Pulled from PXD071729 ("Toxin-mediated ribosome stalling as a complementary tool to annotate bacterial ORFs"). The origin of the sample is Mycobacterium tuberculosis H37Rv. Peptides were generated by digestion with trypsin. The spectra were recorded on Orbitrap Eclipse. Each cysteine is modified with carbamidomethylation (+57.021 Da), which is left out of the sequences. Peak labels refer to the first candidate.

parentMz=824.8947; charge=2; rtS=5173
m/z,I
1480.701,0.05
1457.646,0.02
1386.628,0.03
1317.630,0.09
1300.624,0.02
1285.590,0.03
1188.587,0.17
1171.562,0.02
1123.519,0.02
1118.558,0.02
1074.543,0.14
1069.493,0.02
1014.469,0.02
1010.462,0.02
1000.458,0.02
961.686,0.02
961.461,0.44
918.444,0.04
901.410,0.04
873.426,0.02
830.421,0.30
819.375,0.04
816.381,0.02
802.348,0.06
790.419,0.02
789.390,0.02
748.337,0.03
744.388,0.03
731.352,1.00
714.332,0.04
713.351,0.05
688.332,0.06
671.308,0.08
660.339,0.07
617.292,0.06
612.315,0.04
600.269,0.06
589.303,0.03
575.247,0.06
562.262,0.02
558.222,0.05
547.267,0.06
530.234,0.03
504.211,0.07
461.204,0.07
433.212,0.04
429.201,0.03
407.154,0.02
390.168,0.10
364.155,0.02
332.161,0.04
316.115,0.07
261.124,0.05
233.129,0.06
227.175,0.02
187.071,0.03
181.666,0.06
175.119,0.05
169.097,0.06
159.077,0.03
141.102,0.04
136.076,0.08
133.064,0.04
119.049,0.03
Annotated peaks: 136.076 -> Imm-Y; 141.102 -> a(2); 169.097 -> b(2); 175.119 -> y(1); 233.129 -> PY-CO internal; 261.124 -> PY internal; 332.161 -> b(3); 390.168 -> PYE internal; 433.212 -> a(4); 461.204 -> b(4); 504.211 -> PYEN internal; 547.267 -> y(5); 558.222 -> b(5)-NH3; 575.247 -> b(5); 617.292 -> PYENL internal; 660.339 -> a(6); 671.308 -> b(6)-NH3; 688.332 -> b(6); 714.332 -> y(7)-NH3; 731.352 -> y(7); 748.337 -> PYENLM internal; 802.348 -> b(7)-NH3; 816.381 -> prec-NH3++; 819.375 -> b(7); 830.421 -> y(8); 901.410 -> b(8)-NH3; 918.444 -> b(8); 961.461 -> y(9); 1074.543 -> y(10); 1171.562 -> y(11)-NH3; 1188.587 -> y(11); 1317.630 -> y(12); 1457.646 -> b(14)-NH3; 1480.701 -> y(13)
Candidate: APYENLMVPSPSMGR
Certainty: 0.99
Close rivals: none
Mods: none
Precursor mass error: -0.0 ppm
Explained intensity: 80%
Bond coverage: 9 of 14
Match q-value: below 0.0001
Protein match: MPT51/MPB51 antigen (mpt51, P9WQN7)
Position in protein: 34-48
Organism: Mycobacterium tuberculosis
Neutral mass: 1647.775 Da